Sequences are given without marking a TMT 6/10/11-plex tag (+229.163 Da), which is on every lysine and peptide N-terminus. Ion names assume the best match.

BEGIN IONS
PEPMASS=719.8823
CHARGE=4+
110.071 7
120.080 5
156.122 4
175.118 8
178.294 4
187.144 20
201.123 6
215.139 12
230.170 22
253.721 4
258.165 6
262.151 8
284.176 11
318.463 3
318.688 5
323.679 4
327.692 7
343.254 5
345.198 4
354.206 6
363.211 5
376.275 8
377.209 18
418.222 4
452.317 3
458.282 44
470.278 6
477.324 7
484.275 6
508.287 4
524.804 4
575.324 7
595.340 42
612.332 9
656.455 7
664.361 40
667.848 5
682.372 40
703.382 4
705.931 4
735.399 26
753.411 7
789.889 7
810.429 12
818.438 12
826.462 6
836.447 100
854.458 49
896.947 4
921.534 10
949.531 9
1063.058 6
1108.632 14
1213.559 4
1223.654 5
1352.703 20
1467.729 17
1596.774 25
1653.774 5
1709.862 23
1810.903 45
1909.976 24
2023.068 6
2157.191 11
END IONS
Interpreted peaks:
  110.071 imm(H)
  120.080 imm(F)
  175.118 y1
  187.144 int TI-CO
  201.123 int VT
  215.139 int TI
  230.170 intact tag
  262.151 y2
  343.254 b1
  377.209 b5^2
  458.282 b2
  484.275 b7^2
  508.287 y4
  524.804 b8-H2O^2
  575.324 b9-H2O^2
  595.340 b3
  612.332 y8^2
  664.361 b4-H2O
  667.848 y9-H2O^2
  682.372 b4
  735.399 b5-H2O
  753.411 b5
  789.889 y11-H2O^2
  826.462 a6
  836.447 b6-H2O
  854.458 b6
  896.947 y13-H2O^2
  949.531 b7-H2O
  1108.632 y7
  1223.654 y8
  1352.703 y9
  1467.729 y10
  1596.774 y11
  1709.862 y12
  1810.903 y13
  1909.976 y14
  2023.068 y15
Best hit: LDHSATIVTIEDEDENKFVSR
ID confidence: 99%
Lower-ranked matches: none found
Chemical formula: C119[13C]8H204N30[15N]2O43
Error: +1.1 ppm
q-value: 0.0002
Precursor neutral mass: 2875.500 Da
Order taken from the database: E15-K17, F18-V19

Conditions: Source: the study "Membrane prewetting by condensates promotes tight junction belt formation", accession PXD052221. Biological source: Canis lupus familiaris. The digesting enzyme was trypsin. The instrument used was Orbitrap Fusion Lumos.